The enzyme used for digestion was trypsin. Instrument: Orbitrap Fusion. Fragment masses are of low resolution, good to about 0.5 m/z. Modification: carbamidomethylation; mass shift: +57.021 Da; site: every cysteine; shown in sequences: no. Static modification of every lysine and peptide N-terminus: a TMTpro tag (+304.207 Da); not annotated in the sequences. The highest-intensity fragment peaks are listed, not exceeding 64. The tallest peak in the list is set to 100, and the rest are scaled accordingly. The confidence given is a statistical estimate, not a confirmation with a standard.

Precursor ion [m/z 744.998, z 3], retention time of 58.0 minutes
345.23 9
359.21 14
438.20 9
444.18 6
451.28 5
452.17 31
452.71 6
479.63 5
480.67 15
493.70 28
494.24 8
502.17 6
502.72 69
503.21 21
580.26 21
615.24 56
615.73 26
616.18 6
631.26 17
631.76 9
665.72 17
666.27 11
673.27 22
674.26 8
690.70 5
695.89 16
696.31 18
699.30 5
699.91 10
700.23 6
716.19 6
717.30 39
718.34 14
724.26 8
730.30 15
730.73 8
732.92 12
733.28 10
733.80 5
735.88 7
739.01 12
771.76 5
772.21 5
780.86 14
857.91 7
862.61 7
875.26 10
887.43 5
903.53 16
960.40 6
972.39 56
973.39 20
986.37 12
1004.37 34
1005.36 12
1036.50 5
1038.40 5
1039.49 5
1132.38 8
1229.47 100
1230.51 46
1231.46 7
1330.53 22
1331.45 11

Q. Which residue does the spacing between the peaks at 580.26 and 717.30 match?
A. They sit 137.04 apart, and that matches histidine (H) (residue mass 137.06).

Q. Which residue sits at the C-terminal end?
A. The residue is arginine (R).

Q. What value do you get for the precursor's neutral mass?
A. 2231.972 Da, which is the difference m/z − 1.00728 multiplied by 3.

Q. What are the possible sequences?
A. CDHWTPCPSDTYAYR (very strong)

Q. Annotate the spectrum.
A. {"359.21": "b3^2+", "438.20": "y7^2+", "452.17": "b4^2+", "502.72": "b5^2+", "580.26": "b2", "615.24": "y10^2+", "631.26": "b7^2+", "665.72": "y11^2+", "673.27": "y5", "674.26": "y5 13C", "699.30": "b3-H2O", "717.30": "b3", "718.34": "b3 13C", "739.01": "prec-H2O^3+", "771.76": "b10-H2O^2+", "780.86": "b10^2+", "875.26": "y7", "972.39": "y8", "973.39": "y8 13C", "986.37": "b5-H2O", "1004.37": "b5", "1005.36": "b5 13C", "1132.38": "y9", "1229.47": "y10", "1230.51": "y10 13C", "1330.53": "y11", "1331.45": "y11 13C"}

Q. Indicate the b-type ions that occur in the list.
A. b2, b3, b4, b5, b7 and b10.

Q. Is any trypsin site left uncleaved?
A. Zero missed sites.

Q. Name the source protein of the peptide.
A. Beta-secretase 2 (BACE2, F6YPC0), residues 649 to 663 (shared; other genes: 1).